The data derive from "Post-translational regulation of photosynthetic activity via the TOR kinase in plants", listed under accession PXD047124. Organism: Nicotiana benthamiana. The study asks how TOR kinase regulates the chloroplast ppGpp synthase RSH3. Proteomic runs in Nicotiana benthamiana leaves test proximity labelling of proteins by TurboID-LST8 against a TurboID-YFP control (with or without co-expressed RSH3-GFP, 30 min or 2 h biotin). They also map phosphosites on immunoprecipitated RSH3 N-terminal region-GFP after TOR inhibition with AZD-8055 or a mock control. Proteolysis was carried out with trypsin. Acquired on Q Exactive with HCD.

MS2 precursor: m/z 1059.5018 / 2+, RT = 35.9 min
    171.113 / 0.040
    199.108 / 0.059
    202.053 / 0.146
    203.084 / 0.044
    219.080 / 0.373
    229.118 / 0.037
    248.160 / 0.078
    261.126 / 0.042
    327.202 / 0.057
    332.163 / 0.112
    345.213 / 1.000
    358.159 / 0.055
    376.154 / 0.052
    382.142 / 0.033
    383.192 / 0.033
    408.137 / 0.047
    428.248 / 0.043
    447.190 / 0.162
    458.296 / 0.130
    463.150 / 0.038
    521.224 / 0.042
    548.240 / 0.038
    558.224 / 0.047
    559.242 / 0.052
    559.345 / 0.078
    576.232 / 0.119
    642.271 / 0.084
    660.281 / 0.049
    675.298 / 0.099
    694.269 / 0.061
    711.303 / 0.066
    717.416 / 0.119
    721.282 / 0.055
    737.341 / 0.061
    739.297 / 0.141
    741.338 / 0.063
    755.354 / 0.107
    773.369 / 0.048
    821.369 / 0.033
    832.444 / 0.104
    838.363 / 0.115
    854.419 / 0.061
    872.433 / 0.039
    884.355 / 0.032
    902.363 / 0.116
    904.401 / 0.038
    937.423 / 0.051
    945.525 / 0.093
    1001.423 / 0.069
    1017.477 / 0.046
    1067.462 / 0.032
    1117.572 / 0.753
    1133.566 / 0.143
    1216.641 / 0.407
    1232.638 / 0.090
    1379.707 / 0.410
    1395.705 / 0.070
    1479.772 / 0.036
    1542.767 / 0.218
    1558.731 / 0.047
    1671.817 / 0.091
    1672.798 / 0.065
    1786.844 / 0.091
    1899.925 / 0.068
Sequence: AM[Oxidation]LDEYYVGDIDSATIPTK (99%)
PTMs: oxidation on M2 | Molecular formula: C93H144N20O34S | Calculated monoisotopic mass: 2116.9875 Da | Explained intensity: 78% | Backbone bonds with an ion: 14 of 18 | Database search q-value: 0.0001
Fragment annotation: int PT-CO at 171.113 | int PT at 199.108 | b2 at 219.080 | int LD at 229.118 | y2 at 248.160 | int M[Oxidation]L at 261.126 | y3-H2O at 327.202 | b3 at 332.163 | y3 at 345.213 | int LDE at 358.159 | int M[Oxidation]LD at 376.154 | b4-CH4SO at 383.192 | int DEY at 408.137 | b4 at 447.190 | y4 at 458.296 | int LDEY at 521.224 | a5 at 548.240 | b5-H2O at 558.224 | y5 at 559.345 | b5 at 576.232 | b6-CH4SO at 675.298 | a6 at 711.303 | y7 at 717.416 | b6-H2O at 721.282 | b6 at 739.297 | y8 at 832.444 | b7-CH4SO at 838.363 | b7-H2O at 884.355 | b7 at 902.363 | y9 at 945.525 | b8 at 1001.423 | y11 at 1117.572 | y12 at 1216.641 | y13 at 1379.707 | y14 at 1542.767 | y15 at 1671.817 | y16 at 1786.844 | y17 at 1899.925